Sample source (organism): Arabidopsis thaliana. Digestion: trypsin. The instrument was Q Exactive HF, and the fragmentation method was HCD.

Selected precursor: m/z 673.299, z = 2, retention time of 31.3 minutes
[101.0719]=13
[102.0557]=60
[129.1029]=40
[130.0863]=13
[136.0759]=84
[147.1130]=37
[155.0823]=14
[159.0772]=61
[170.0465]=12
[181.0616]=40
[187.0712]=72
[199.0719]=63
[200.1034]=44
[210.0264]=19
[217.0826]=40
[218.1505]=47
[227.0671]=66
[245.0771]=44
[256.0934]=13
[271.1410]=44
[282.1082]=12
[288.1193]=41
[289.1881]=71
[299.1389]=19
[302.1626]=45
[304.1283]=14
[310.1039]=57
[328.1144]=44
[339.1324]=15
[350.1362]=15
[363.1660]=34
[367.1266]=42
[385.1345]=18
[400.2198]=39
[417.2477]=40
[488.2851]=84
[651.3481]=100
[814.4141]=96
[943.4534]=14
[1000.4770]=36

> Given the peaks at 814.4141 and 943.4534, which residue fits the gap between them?
Taking the difference yields 129.0393, in agreement with glutamate (E), residue mass 129.0426.

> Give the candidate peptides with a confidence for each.
EDTGEYYAQAAK 0.99

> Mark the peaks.
y1 = 147.1130 | y2 = 218.1505 | y3 = 289.1881 | y4 = 417.2477 | y5 = 488.2851 | y6 = 651.3481 | y7 = 814.4141 | y8 = 943.4534 | y9 = 1000.4770 | b2 = 245.0771 | y1-H2O = 129.1029 | y1-NH3 = 130.0863 | y4-NH3 = 400.2198 | b2-H2O = 227.0671 | b3-H2O = 328.1144 | b4-H2O = 385.1345 | a1 = 102.0557 | a2 = 217.0826 | TG internal = 159.0772 | GE internal = 187.0712 | AQ internal = 200.1034 | AQA internal = 271.1410 | TGE internal = 288.1193 | GEY internal = 350.1362 | YAQ internal = 363.1660 | imm(Q) = 101.0719 | imm(Y) = 136.0759

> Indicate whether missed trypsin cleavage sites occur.
None were missed.

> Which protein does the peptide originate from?
Uncharacterized protein (At4g21020, A0A654FRA3), residues 71 to 82.

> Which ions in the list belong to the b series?
b2.